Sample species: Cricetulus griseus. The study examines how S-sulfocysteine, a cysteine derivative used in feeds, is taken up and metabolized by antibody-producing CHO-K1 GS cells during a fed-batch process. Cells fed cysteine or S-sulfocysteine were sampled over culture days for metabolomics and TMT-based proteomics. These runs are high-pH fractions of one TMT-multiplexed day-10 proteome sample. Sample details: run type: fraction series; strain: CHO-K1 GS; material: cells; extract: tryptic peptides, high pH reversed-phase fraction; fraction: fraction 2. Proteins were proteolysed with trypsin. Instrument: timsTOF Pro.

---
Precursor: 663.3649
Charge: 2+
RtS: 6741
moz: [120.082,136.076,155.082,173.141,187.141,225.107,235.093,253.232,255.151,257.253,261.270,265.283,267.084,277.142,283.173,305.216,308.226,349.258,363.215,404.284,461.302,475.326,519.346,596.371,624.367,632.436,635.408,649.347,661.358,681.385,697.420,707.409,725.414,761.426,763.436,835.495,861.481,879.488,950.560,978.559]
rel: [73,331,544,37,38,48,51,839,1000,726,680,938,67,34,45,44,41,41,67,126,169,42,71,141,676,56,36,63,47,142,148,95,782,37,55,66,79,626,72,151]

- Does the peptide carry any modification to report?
  Yes, report a TMTpro tag on the N-terminus.

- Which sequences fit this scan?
    (tmtpro)-VGYTPGVLTD, 0.99

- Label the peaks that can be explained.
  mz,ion
136.076,immonium Y
235.093,y(2)
305.216,tag ion
404.284,b(1)
461.302,b(2)
596.371,a(3)
624.367,b(3)
697.420,a(4)
707.409,b(4)-H2O
725.414,b(4)
861.481,b(6)-H2O
879.488,b(6)
950.560,a(7)
978.559,b(7)

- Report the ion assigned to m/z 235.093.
  That peak, m/z 235.093, is y(2): the last 2 residues (TD), charge 1+.

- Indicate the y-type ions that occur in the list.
  y2.

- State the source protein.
  Glyoxylate reductase/hydroxypyruvate reductase (Grhpr, A0A3L7I372), residues 100 to 109.